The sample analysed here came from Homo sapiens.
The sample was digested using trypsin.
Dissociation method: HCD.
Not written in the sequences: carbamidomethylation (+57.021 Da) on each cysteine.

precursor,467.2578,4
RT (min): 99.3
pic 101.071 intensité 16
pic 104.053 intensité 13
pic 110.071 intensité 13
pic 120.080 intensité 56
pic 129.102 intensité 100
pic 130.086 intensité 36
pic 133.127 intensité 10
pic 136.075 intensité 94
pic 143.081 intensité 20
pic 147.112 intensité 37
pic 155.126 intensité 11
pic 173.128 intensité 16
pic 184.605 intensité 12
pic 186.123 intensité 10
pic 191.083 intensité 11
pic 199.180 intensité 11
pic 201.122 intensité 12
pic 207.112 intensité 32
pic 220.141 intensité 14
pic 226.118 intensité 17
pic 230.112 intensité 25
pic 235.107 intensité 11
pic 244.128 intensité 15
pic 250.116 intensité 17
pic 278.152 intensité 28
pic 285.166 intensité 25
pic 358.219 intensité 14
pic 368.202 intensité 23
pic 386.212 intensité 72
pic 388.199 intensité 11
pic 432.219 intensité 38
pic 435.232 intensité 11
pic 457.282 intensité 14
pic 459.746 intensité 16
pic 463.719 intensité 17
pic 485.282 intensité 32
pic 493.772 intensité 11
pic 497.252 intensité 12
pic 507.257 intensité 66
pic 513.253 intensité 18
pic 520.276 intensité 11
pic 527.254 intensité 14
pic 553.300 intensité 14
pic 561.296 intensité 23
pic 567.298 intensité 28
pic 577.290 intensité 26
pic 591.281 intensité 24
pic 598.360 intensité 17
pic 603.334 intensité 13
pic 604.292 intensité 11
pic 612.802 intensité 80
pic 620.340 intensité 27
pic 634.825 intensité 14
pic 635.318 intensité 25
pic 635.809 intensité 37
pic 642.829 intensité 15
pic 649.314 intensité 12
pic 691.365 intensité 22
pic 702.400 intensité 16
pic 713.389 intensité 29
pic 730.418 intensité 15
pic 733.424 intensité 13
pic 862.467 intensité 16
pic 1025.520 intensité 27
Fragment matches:
147.112  y1 +K
278.152  y2 +M
507.257  y4 +TQ
620.340  y5 +L
733.424  y6 +L
862.467  y7 +E
1025.520  y8 +Y
634.825  y10++ +DK
691.365  y11++ +L
285.166  b2 +RQ
386.212  b3 +T
485.282  b4 +V
598.360  b5 +L
713.389  b6 +D
567.298  b9++ +KYE
129.102  y1-H2O
130.086  y1-NH3
388.199  y3-H2O
368.202  b3-H2O
184.605  b3-H2O++
493.772  b8-H2O++
358.219  a3
173.128  int TV-CO
201.122  int TV
230.112  int QT
244.128  int DK
520.276  int LDKY
101.071  imm Q
104.053  imm M
136.075  imm Y
Candidates:
  RQTVLDKYELLTQMK, probability 99%
Mods: none
Theoretical neutral mass: 1865.0081 Da
Precursor mass error: -3.2 ppm
Share of listed intensity explained: 56%
Source protein: Vacuolar protein sorting-associated protein 37A (VPS37A, Q8NEZ2)
Protein positions: 294-308
Precursor neutral mass: 1865.002 Da
Order not shown by the fragments: R1-Q2, T12-Q13